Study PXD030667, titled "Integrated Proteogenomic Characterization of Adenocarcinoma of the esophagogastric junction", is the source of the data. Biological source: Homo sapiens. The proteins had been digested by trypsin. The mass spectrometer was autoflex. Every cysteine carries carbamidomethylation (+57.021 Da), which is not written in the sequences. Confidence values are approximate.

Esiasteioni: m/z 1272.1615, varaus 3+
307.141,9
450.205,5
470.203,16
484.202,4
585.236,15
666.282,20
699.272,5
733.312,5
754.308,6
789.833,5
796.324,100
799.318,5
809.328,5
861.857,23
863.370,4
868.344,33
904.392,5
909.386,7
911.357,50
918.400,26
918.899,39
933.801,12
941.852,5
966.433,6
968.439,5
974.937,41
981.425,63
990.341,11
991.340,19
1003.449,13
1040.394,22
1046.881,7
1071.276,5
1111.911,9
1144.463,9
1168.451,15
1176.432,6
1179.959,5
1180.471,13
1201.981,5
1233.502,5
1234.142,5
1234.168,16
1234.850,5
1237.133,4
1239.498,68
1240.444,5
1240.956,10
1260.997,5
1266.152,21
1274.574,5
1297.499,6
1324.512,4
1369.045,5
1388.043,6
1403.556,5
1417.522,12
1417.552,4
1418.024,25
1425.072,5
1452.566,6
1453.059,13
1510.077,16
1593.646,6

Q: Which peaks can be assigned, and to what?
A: 307.141 is y2 | 470.203 is y3 | 585.236 is y4 | 699.272 is y5 | 796.324 is y6 | 911.357 is y7 | 1040.394 is y8 | 1168.451 is y9 | 1297.499 is y10 | 933.801 is y15 2+ | 990.341 is y16 2+ | 1046.881 is y17 2+ | 1240.444 is y20 2+ | 1417.522 is y23 2+ | 450.205 is b5 | 666.282 is b7 | 868.344 is b9 | 981.425 is b10 | 1593.646 is b15 | 861.857 is b16 2+ | 918.400 is b17 2+ | 974.937 is b18 2+ | 1003.449 is b19 2+ | 1144.463 is b21 2+ | 1201.981 is b22 2+ | 1388.043 is b25 2+ | 1452.566 is b26 2+ | 1510.077 is b27 2+ | 1425.072 is y24-H3PO4 2+ | 909.386 is b17-H2O 2+ | 966.433 is b18-NH3 2+ | 1403.556 is b26-H3PO4 2+ | 1239.498 is p-H3PO4 3+ | 1266.152 is p-H2O 3+ | 484.202 is int. PEQE | 918.899 is b17 2+ isotope | 1240.956 is y20 2+ isotope | 1418.024 is y23 2+ isotope | 1453.059 is b26 2+ isotope

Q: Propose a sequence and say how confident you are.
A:
- GSAPHSESDLPEQEEEILGS(ph)DDDEQEDPNDYCK (99%)

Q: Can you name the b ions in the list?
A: b5, b7, b9, b10, b15, b16, b17, b18, b19, b21, b22, b25, b26 and b27.

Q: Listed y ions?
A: y2, y3, y4, y5, y6, y7, y8, y9, y10, y15, y16, y17, y20 and y23.